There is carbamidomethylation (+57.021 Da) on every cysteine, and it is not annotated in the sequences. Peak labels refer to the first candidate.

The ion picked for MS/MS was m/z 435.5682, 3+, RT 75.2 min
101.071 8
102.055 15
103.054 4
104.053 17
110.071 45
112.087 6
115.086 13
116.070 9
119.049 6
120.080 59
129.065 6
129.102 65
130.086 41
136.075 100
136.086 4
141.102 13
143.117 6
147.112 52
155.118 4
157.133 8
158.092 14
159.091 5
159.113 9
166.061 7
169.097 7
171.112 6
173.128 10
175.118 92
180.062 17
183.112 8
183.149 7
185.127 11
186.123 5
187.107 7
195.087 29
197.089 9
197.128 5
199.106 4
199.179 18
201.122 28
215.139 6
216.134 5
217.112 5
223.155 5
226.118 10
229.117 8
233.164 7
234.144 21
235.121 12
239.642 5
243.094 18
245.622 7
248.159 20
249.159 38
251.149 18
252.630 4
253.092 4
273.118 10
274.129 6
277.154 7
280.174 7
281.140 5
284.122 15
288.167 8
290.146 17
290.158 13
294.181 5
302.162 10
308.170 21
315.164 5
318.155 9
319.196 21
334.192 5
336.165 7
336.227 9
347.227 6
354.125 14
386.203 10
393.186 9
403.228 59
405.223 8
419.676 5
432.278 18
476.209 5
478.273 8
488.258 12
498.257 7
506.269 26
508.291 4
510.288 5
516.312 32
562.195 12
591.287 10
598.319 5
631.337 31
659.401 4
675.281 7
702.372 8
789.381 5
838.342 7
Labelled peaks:
Imm-H 110.071
Imm-R-NH3 112.087
y1-NH3 158.092
a2 171.112
y1 175.118
b2 199.106
y2-NH3 273.118
internal-PAD 284.122
y2 290.146
b6^2+ 302.162
a3 308.170
b3-H2O 318.155
b3 336.165
y3-NH3 386.203
b4 393.186
y3 403.228
internal-PHGL 405.223
a5 478.273
b5-H2O 488.258
b5 506.269
internal-PADLL 510.288
y4 516.312
y5 631.337
y6 702.372
b8 789.381
Putative IDs:
1. TPHGLPADLLDR (almost certain)
Mods: none
Calculated monoisotopic mass: 1303.6884 Da
Backbone bonds with an ion: 10 of 11
From protein: RuvB-like helicase (DASC09_017890, A0AAV5QIB0)
Order not shown by the fragments: T1-P2

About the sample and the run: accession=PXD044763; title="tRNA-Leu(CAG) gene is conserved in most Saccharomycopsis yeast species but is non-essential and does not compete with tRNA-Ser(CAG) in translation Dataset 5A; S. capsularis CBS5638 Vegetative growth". The sample comes from Saccharomycopsis capsularis. Recorded for this sample: strain: CBS5638; material: cells; time: 3 days (vegetative growth); medium: YPD agar. Cleaved with trypsin. MS instrument: Q Exactive | fragmentation: HCD.